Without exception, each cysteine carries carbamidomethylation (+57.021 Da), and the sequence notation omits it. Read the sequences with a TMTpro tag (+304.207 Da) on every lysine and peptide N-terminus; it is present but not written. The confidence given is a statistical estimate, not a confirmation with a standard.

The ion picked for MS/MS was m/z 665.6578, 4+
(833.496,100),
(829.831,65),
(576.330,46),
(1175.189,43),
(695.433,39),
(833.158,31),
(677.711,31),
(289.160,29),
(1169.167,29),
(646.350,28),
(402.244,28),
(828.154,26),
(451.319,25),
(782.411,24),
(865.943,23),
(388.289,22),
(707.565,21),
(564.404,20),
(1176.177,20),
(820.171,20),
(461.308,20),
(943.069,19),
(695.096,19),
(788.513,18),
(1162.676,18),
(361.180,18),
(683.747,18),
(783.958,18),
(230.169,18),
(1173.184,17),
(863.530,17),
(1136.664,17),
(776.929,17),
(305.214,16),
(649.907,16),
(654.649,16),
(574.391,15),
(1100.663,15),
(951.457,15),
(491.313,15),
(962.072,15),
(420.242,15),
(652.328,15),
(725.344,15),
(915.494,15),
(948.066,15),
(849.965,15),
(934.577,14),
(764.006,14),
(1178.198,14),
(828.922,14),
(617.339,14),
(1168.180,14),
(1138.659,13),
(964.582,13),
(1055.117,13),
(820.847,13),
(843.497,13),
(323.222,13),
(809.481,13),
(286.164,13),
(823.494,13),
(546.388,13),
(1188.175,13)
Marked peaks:
mz,ion
289.160,y(3)
402.244,y(4)
491.313,y(6) 2+
764.006,y(8) 2+
695.433,y(14) 3+
461.308,b(2)
576.330,b(3)
964.582,y(6)-NH3
934.577,y(12)-NH3 2+
915.494,b(7)-H2O
305.214,cleaved tag
Top hit: GVDAQGTLSKIFKLGGR (confidence 0.90)
PTMs: only the fixed ones
Theoretical neutral mass: 2658.6003 Da
Precursor mass error: +0.7 ppm
Cleavages seen: 6 of 16
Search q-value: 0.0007
Protein: Myelin basic protein (MBP, P02686)
Order not fixed by the main ion series: G1-V2, A4-S9, K10-I11, F12-K13, G15-R17

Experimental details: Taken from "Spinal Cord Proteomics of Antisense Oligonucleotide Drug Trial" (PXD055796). The sample was taken from Homo sapiens. Sample details: run type: fraction series; material: spinal cord tissue; extract: high-pH reversed-phase peptide fraction; fraction: 58. The proteins underwent trypsin digestion. The spectra come from Orbitrap Astral, and fragmentation was by HCD.